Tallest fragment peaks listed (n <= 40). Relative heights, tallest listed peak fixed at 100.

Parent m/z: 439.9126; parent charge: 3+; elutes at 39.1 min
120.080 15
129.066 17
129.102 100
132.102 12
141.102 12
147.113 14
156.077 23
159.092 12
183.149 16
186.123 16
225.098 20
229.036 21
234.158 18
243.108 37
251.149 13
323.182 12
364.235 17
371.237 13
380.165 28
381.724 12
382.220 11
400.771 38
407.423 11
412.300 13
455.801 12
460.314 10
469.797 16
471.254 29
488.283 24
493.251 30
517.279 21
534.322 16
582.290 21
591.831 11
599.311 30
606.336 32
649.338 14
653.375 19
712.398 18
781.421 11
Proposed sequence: KDVGAQILLHSH
Chance of being right: 99%
Monoisotopic mass: 1316.7201 Da; Precursor mass error: -3.1 ppm; Cleavages seen: 7 of 11; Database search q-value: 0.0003; Protein match: Cytosolic non-specific dipeptidase (CNDP2, Q96KP4); Taxon: Homo sapiens
Assigned peaks: [(156.077, "y1"), (225.098, "y2-H2O"), (243.108, "y2"), (364.235, "int. LLH"), (380.165, "y3"), (471.254, "b5"), (493.251, "y4"), (582.290, "b6-NH3"), (599.311, "b6"), (606.336, "y5"), (712.398, "b7")]

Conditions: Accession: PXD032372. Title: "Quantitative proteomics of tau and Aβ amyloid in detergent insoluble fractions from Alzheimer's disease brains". Biological source: Homo sapiens. Sample conditions: material: frontal cortex; clinical group: Alzheimer's disease. Proteins were subjected to digestion with Lys-N. Peptides were fragmented with HCD and the spectra were recorded on Orbitrap Eclipse.